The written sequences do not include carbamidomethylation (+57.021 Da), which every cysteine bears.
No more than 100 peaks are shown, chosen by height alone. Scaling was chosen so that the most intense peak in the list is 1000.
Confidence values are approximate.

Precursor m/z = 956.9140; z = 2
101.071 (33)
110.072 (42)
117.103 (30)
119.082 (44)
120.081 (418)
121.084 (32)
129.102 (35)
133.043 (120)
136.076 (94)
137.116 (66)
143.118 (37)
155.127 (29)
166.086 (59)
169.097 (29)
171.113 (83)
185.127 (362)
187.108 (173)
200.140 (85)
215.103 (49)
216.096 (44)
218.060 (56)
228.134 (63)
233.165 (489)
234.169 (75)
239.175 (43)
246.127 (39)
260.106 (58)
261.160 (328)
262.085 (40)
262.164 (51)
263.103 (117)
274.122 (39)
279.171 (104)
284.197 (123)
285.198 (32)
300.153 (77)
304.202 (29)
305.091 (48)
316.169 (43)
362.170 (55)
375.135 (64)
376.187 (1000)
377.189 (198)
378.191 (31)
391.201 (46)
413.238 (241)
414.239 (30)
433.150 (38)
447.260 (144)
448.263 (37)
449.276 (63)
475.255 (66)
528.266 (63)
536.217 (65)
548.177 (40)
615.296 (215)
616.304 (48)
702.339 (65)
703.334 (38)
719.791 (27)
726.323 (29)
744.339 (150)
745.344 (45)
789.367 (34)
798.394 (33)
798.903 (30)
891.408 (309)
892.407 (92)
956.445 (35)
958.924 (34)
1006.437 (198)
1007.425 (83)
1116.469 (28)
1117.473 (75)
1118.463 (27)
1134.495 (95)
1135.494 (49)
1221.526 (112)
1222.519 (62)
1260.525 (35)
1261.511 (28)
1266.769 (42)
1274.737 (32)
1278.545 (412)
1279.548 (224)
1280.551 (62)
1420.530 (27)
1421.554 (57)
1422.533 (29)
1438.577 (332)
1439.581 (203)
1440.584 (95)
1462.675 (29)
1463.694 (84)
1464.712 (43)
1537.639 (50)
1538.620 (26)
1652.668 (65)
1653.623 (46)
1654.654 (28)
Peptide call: LFDVCGSQDFESDLDR[+10.0083] 0.99
Monoisotopic mass: 1911.8184 Da | Explained intensity: 77% | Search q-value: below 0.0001 | From protein: DNA repair protein RAD50 (RAD50, Q92878) | Position in protein: 629-644 | Organism: Homo sapiens | Measured neutral mass: 1911.813 Da
Peak assignments: 185.127 y1+ | 300.153 y2+ | 413.238 y3+ | 528.266 y4+ | 615.296 y5+ | 744.339 y6+ | 891.408 y7+ | 1006.437 y8+ | 1134.495 y9+ | 1221.526 y10+ | 1278.545 y11+ | 1438.577 y12+ | 719.791 y12++ | 1537.639 y13+ | 1652.668 y14+ | 261.160 b2+ | 376.187 b3+ | 475.255 b4+ | 726.323 y6-H2O+ | 1117.473 y9-NH3+ | 1260.525 y11-H2O+ | 1261.511 y11-NH3+ | 1421.554 y12-NH3+ | 233.165 a2+ | 447.260 a4+ | 187.108 int. DV-CO | 215.103 int. DV | 216.096 int. SQ | 218.060 int. CG | 260.106 int. VC | 263.103 int. FD | 305.091 int. CGS | 362.170 int. FDV | 375.135 int. DVC | 433.150 int. CGSQ | 101.071 imm. Q | 120.081 imm. F | 133.043 imm. C(cam) | 121.084 imm. F 13C | 234.169 a2+ 13C | 262.164 b2+ 13C | 377.189 b3+ 13C | 378.191 b3+ 13C2 | 414.239 y3+ 13C | 448.263 a4+ 13C | 616.304 y5+ 13C | 745.344 y6+ 13C | 892.407 y7+ 13C | 1135.494 y9+ 13C | 1279.548 y11+ 13C | 1280.551 y11+ 13C2 | 1439.581 y12+ 13C | 1440.584 y12+ 13C2

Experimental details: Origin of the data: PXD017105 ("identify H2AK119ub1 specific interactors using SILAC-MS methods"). The sample under study is from Homo sapiens. The digesting enzyme was trypsin. Instrument: Q Exactive, HCD.